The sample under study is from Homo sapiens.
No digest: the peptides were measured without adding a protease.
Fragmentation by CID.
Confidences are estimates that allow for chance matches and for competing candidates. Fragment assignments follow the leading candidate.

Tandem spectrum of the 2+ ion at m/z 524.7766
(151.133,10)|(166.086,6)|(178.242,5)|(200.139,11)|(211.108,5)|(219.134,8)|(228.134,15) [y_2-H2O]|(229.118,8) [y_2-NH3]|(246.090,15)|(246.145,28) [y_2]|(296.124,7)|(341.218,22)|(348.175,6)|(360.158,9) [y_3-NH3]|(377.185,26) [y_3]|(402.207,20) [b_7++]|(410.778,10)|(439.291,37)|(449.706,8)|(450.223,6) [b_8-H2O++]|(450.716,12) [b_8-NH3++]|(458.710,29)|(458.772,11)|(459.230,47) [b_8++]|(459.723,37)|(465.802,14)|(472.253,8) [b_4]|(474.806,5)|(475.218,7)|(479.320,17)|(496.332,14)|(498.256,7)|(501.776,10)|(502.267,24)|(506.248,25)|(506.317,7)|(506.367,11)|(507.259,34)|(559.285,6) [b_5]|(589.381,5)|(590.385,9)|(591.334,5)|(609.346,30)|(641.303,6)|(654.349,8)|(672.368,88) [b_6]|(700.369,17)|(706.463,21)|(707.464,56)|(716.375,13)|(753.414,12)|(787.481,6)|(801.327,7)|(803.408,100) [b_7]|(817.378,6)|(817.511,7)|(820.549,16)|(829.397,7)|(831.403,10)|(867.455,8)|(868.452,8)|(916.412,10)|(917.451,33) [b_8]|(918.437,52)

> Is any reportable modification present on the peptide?
No, there is none to report.

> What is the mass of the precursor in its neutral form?
The calculation (m/z − 1.00728) × 2 returns 1047.539 Da.

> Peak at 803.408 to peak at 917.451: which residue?
Observed 114.043, residue mass 114.043, matched to asparagine (N).

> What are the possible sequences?
RLSDSIMNL
How sure: 0.99